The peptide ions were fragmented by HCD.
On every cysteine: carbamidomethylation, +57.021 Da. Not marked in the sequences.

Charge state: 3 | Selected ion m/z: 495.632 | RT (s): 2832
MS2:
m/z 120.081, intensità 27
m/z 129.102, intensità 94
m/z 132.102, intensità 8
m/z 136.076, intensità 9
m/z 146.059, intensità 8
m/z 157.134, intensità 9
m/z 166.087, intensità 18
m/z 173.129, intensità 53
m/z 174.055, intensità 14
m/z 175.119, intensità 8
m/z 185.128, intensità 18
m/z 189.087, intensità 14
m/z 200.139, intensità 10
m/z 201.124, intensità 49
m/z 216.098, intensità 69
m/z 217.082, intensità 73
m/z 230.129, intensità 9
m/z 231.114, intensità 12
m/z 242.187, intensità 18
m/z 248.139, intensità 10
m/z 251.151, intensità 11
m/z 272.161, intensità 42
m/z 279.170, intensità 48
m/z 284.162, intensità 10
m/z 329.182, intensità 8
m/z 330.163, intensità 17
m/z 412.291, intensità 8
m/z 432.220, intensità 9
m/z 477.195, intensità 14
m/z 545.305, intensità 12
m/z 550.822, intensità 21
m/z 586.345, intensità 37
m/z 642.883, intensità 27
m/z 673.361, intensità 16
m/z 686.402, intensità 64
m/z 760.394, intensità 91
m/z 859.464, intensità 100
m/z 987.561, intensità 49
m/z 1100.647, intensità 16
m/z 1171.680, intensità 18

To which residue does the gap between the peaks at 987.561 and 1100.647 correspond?
Delta = 113.086; match: leucine or isoleucine (L/I) (residue mass 113.084).

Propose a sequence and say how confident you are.
ISIALKVSQLQER
Conf.: very high

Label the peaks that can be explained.
int IA-CO (157.134) | a(2) (173.129) | y(1) (175.119) | int IA (185.128) | b(2) (201.124) | int SQ (216.098) | int LK (242.187) | int SIA (272.161) | int SQL (329.182) | int ALKV (412.291) | y(3) (432.220) | y(4) (545.305) | y(9) 2+ (550.822) | y(10) 2+ (586.345) | y(11) 2+ (642.883) | y(5) (673.361) | y(12) 2+ (686.402) | y(6) (760.394) | y(7) (859.464) | y(8) (987.561) | y(9) (1100.647) | y(10) (1171.680)

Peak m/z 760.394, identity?
It is y(6) at m/z 760.394: the last 6 residues (SQLQER), charge 1+.

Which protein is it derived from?
Phosphoglucomutase-1 (PGM1, P36871), residues 540 to 552.

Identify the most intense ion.
The peak at m/z 859.464 comes from y(7), that is, the last 7 residues (VSQLQER), charge 1+.

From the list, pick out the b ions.
b2.